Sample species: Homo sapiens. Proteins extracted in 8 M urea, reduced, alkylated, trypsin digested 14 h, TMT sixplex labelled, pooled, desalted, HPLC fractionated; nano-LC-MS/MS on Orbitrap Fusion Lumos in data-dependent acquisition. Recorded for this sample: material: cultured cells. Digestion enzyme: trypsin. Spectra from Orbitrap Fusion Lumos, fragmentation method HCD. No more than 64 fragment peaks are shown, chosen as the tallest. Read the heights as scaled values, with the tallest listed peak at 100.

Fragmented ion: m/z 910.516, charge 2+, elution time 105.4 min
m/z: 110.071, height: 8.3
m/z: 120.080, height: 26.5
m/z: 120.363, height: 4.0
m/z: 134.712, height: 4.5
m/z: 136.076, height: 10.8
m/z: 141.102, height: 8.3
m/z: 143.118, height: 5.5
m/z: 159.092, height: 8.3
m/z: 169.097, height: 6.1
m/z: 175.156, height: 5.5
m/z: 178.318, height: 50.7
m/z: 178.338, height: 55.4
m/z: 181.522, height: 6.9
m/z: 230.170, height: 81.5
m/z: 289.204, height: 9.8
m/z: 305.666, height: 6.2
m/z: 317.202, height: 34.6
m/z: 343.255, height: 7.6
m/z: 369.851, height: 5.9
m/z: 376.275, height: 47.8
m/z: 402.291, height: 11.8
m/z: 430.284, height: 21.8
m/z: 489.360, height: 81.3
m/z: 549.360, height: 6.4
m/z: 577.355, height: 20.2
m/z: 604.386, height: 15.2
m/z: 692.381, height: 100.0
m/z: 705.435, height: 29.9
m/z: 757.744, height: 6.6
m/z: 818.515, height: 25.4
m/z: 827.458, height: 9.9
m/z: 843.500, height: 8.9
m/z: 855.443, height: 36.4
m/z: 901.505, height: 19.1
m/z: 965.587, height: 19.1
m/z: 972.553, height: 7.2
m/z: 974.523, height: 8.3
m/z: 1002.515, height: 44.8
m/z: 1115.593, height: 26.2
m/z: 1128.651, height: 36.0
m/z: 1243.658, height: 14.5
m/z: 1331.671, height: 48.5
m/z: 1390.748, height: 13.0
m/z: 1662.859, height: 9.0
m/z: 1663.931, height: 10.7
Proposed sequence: [+229.1629]-SLFDYFLTDLK[+229.1629]
Confidence in the match: 99%
Modifications: a TMT 6/10/11-plex tag on the N-terminus and a TMT 6/10/11-plex tag on K11
Formula: C82[13C]8H136N14[15N]2O23
Share of listed intensity explained: 76%
Bond coverage: 10 of 10
From protein: Fructose-2,6-bisphosphatase TIGAR (TIGAR, Q9NQ88)
Protein positions: 204-214
Species: Homo sapiens
Neutral mass: 1819.017 Da
Annotation:
ion	m/z
imm. F	120.080
imm. Y	136.076
intact tag	230.170
a1	289.204
b1	317.202
y1	376.275
a2	402.291
b2	430.284
y2	489.360
a3	549.360
b3	577.355
y3	604.386
b4	692.381
y4	705.435
y5	818.515
b5	855.443
precursor-H2O^2+	901.505
y6	965.587
a6	974.523
b6	1002.515
b7	1115.593
y7	1128.651
b9	1331.671
y9	1390.748